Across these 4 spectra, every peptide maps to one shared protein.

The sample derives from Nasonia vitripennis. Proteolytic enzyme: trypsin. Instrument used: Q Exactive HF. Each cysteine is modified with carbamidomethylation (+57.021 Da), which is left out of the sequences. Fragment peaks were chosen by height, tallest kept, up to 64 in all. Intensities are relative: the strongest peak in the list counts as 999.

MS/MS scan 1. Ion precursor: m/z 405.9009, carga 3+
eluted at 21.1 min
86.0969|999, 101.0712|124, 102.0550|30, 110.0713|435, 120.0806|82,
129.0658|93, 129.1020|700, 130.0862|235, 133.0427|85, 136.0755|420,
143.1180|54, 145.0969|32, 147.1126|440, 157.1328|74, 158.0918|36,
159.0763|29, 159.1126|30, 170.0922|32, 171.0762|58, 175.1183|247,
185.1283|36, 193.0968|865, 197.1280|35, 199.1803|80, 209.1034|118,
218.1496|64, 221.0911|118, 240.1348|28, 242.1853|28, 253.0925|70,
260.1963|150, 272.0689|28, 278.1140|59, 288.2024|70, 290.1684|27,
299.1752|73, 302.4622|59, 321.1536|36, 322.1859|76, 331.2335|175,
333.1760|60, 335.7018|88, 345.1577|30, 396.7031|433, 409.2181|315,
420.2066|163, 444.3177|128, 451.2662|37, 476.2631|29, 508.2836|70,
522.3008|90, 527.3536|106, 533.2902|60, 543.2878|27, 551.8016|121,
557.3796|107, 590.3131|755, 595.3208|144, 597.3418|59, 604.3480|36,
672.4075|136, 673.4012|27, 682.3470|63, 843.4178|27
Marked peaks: y1+ +K (147.1126), y2+ +I (260.1963), y3+ +A (331.2335), y4+ +L (444.3177), y5+ +C (604.3480), y9++ (551.8016), b2+ +LK (242.1853), y1-H2O+ (129.1020), y1-NH3+ (130.0862), y9-NH3++ (543.2878), b5-NH3+ (595.3208), CLA internal (345.1577), L/I immonium (86.0969), Q immonium (101.0712), C(cam) immonium (133.0427)
Peptide: LKQQNCLAIK
Match confidence: firm
Likely interfering peptide: GYGLSGEK/2 at m/z 405.70, with b2+ (221.0911), b3+ (278.1140), y3+ (333.1760), y4+ (420.2066), y5+ (533.2902), y6+ (590.3131)

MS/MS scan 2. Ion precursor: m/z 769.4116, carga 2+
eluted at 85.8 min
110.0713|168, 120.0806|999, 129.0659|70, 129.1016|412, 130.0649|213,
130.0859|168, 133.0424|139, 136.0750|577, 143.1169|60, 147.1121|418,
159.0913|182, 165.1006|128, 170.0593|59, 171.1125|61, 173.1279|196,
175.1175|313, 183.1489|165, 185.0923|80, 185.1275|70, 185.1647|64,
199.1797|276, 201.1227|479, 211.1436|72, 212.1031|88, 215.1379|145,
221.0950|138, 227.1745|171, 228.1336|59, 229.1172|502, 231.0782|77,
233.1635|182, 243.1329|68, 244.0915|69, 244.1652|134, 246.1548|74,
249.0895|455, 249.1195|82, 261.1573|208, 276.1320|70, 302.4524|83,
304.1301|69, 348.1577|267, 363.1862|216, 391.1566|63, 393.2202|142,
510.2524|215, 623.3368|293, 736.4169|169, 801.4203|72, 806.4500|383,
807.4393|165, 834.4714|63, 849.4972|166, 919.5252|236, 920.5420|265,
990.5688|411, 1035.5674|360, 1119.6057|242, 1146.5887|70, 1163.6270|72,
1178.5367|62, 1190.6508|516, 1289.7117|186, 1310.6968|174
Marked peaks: y1+ +R (175.1175), y2+ +A (246.1548), y3+ +F (393.2202), y7+ (806.4500), y8+ +L (919.5252), y9+ +A (990.5688), y10+ +E (1119.6057), y11+ +A (1190.6508), y12+ +V (1289.7117), b2+ +M[+15.9949]T (249.0895), b3+ +V (348.1577), b2-CH4SO+ (185.0923), b2-H2O+ (231.0782), a2+ (221.0950), F immonium (120.0806)
Peptide: M[+15.9949]TVAEALSNLVFAR
Match confidence: good
Likely interfering peptide: VEFQDALILFSEK/2 at m/z 769.91, with y1+ (147.1121), b2+ (229.1172), y3+ (363.1862), y4+ (510.2524), y5+ (623.3368), y6+ (736.4169), y8+ (920.5420), y9+ (1035.5674), y10+ (1163.6270), y11+ (1310.6968)

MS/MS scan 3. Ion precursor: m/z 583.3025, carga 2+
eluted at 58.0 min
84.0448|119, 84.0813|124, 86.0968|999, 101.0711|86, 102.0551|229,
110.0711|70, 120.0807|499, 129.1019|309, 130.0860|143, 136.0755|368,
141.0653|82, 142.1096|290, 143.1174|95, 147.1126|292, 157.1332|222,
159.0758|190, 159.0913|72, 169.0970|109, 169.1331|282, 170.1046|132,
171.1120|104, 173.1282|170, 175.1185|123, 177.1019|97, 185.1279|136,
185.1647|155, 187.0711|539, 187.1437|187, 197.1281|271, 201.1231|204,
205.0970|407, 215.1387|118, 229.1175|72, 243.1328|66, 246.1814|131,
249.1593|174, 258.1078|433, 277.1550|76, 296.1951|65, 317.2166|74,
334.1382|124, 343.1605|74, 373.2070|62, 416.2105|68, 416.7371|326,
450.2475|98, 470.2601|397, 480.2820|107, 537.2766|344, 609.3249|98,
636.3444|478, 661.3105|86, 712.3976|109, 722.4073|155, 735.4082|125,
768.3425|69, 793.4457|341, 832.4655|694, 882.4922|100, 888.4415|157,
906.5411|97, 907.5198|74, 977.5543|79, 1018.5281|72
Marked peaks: y1+ +R (175.1185), y4+ +GFA (450.2475), y5+ +S (537.2766), y6+ +V (636.3444), y7+ +V (735.4082), y8+ +P (832.4655), y8++ (416.7371), y10+ +GE (1018.5281), b2+ +FG (205.0970), b3+ +E (334.1382), a2+ (177.1019), PVV internal (296.1951), E-H2O immonium (84.0448), E immonium (102.0551), F immonium (120.0807)
Peptide: FGEPVVSGFAR
Match confidence: firm

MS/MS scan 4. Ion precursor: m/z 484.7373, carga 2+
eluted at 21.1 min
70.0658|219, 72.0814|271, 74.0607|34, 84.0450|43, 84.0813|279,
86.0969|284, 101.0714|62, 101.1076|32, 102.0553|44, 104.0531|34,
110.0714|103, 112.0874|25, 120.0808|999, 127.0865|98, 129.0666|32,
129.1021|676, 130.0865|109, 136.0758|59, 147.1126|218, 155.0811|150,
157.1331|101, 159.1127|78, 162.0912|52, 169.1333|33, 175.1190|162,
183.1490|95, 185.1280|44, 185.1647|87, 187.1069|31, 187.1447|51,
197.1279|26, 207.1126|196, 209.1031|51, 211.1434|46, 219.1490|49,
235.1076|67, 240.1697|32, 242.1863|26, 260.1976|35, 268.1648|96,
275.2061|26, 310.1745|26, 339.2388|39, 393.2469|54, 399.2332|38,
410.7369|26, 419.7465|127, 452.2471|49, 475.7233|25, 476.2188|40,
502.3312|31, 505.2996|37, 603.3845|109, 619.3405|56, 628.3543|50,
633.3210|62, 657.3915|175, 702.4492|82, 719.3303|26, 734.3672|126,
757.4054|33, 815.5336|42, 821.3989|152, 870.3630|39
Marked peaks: y1+ +K (147.1126), y2+ +I (260.1976), y5+ +SSA (505.2996), y6+ +N (619.3405), y6++ (310.1745), y7+ +D (734.3672), y8+ +S (821.3989), b2+ +FS (235.1076), y1-H2O+ (129.1021), y1-NH3+ (130.0865), y2-H2O+ (242.1863), a2+ (207.1126), K-NH3 immonium (84.0813), L/I immonium (86.0969), K immonium (101.1076), F immonium (120.0808)
Peptide: FSDNSSAIK
Match confidence: firm
Likely interfering peptide: GPLVTGGIKK/2 at m/z 485.31, with b2+ (155.0811), b3+ (268.1648), y2+ (275.2061), y5+ (502.3312), y6+ (603.3845), y7+ (702.4492), y8+ (815.5336)

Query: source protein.
Phosphoribosylformylglycinamidine synthase (A0A7M7QV66).

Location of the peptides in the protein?
FSDNSSAIK (263-271), FGEPVVSGFAR (394-404), MTVAEALSNLVFAR (739-752), LKQQNCLAIK (1237-1246).

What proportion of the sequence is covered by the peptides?
In residues: 44 of 1324, or 3%.